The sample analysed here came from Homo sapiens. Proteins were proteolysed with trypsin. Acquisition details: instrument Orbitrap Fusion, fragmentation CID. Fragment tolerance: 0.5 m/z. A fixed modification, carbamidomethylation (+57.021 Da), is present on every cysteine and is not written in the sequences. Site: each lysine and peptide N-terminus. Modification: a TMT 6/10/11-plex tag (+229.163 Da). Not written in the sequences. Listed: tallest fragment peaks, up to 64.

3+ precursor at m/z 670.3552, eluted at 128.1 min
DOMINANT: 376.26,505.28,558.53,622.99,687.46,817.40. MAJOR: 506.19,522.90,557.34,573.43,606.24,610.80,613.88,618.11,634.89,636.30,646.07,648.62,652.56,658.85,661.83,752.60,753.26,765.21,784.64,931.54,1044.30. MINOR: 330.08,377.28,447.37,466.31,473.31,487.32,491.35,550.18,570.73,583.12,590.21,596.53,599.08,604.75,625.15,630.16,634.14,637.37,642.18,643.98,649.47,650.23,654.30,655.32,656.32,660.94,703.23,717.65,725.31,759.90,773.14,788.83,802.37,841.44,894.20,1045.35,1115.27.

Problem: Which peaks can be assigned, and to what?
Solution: b11++ 687.46 | y2 505.28 | y1 376.26 | b9++ 558.53 | b13++ 817.40 | b10++ 622.99 | b8++ 522.90 | y3 636.30 | b7 931.54 | b12++ 753.26 | y4 765.21 | b3 573.43 | y2 isotope 506.19 | b6 802.37 | y1 isotope 377.28 | y3 isotope 637.37 | b7++ 466.31 | y2-H2O 487.32 | y8++ 604.75

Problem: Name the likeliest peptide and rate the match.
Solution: TEITGAEIAEEMEK - 99%

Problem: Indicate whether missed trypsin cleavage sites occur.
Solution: None were missed.